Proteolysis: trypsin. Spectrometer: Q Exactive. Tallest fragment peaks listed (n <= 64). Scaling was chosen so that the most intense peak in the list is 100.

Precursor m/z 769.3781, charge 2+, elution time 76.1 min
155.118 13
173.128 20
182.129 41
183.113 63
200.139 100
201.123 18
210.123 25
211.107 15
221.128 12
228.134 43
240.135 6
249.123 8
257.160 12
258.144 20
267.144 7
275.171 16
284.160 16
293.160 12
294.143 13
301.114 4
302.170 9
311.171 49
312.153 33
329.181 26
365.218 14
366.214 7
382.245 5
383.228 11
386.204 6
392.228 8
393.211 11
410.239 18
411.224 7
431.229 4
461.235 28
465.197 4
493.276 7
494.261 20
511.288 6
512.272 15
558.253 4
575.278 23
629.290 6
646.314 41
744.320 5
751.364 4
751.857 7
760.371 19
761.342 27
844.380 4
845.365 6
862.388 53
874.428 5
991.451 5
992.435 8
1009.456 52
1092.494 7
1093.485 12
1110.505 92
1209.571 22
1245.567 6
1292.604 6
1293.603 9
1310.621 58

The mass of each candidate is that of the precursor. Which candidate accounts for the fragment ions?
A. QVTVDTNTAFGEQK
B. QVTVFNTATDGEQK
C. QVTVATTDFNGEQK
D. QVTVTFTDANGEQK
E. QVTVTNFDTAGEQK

QVTVTFTDANGEQK, option D. A count of matched b and y ions gives 7 for A, 7 for B, 8 for C, 12 for D and 8 for E.

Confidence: 99%
Labelled peaks: 200.139 is a2, 1110.505 is y10, 183.113 is int. VT-H2O, 1310.621 is y12, 862.388 is y8, 1009.456 is y9, 311.171 is b3-H2O, 228.134 is b2, 646.314 is y6, 312.153 is b3-NH3, 461.235 is y4, 761.342 is y7, 329.181 is b3, 210.123 is b2-H2O, 575.278 is y5, 1209.571 is y11, 173.128 is int. VT-CO, 258.144 is y2-NH3, 760.371 is precursor-H2O++, 201.123 is int. VT, 410.239 is b4-H2O, 275.171 is y2, 284.160 is int. TVT-H2O, 512.272 is b5-NH3, 211.107 is b2-NH3, 221.128 is int. TF-CO, 1093.485 is y10-NH3, 257.160 is y2-H2O, 302.170 is int. TVT, 1293.603 is y12-NH3, 249.123 is int. TF, 992.435 is y9-NH3, 1092.494 is y10-H2O, 411.224 is b4-NH3, 629.290 is y6-NH3, 845.365 is y8-NH3, 511.288 is b5-H2O, 1245.567 is b12-H2O, 1292.604 is y12-H2O, 386.204 is y3-H2O, 744.320 is y7-NH3, 991.451 is y9-H2O, 874.428 is b8-H2O, 844.380 is y8-H2O, 558.253 is y5-NH3, 301.114 is int. DAN, 465.197 is int. TFTD